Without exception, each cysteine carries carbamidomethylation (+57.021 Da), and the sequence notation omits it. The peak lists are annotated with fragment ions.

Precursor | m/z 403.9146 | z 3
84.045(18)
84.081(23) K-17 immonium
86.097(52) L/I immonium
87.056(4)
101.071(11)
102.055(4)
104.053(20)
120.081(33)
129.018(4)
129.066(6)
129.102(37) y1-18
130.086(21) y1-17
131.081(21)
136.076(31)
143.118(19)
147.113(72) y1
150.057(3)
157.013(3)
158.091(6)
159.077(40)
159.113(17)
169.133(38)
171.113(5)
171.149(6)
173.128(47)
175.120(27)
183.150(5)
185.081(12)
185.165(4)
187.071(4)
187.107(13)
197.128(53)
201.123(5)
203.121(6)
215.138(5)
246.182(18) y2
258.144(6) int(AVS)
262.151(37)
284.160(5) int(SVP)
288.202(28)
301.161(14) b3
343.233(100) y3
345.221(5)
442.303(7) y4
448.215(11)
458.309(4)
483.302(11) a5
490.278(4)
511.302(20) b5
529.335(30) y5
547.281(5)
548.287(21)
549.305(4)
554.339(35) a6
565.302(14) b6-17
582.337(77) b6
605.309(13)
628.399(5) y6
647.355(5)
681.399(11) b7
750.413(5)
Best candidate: SGRPLAVSVPVK
ID confidence: high, 99%
Calculated monoisotopic mass: 1208.7241 Da
Error: -1.8 ppm
Bond coverage: 8 of 11
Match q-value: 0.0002
Protein match: Peptidoglycan D,D-transpeptidase FtsI (ftsI, P0AD69)
Protein positions: 78-89
Protein's organism: Escherichia coli
Measured neutral mass: 1208.722 Da
Order not fixed by the main ion series: S1-R3, P4-L5

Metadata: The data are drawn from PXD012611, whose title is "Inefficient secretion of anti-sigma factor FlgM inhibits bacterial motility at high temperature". The sample analysed here came from Escherichia coli. Sample conditions: run type: fraction series; material: cells; pool: peptides of all growth temperatures (37°C and 42°C); extract: high pH reversed-phase peptide fraction. Digestion of the proteins employed trypsin. Acquisition instrument: Q Exactive.